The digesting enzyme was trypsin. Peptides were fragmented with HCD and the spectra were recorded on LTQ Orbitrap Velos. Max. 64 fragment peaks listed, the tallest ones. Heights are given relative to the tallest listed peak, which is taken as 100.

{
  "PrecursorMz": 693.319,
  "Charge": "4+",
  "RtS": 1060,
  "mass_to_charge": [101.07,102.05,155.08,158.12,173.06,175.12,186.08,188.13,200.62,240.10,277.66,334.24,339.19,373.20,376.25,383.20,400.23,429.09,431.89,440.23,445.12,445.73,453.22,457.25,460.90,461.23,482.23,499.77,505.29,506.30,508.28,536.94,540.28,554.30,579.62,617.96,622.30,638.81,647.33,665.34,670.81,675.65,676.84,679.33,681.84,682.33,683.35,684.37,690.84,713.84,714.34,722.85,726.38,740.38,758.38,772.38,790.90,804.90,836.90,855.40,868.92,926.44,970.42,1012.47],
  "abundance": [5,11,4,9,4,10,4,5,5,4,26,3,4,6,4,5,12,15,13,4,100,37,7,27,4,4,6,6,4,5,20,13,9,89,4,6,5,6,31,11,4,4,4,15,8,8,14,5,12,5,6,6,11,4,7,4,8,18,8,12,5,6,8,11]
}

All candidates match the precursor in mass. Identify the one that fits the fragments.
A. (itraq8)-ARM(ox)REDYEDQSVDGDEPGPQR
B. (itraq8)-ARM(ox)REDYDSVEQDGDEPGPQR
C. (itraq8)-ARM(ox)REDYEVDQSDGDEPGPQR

B fits best.

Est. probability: 0.99
Fragment ions:
- imm(Q), 101.07
- imm(E), 102.05
- y(1), 175.12
- y(3)++, 200.62
- y(5)++, 277.66
- b(1), 376.25
- y(3)-NH3, 383.20
- y(3), 400.23
- y(4)-NH3, 440.23
- b(8)+++, 453.22
- y(4), 457.25
- b(9)+++, 482.23
- b(6)++, 540.28
- y(5), 554.30
- y(6)-H2O, 665.34
- b(8)-NH3++, 670.81
- b(8)++, 679.33
- y(6), 683.35
- b(9)-H2O++, 713.84
- b(9)-NH3++, 714.34
- b(9)++, 722.85
- b(10)++, 772.38
- b(11)++, 836.90
- y(8), 855.40
- y(9), 970.42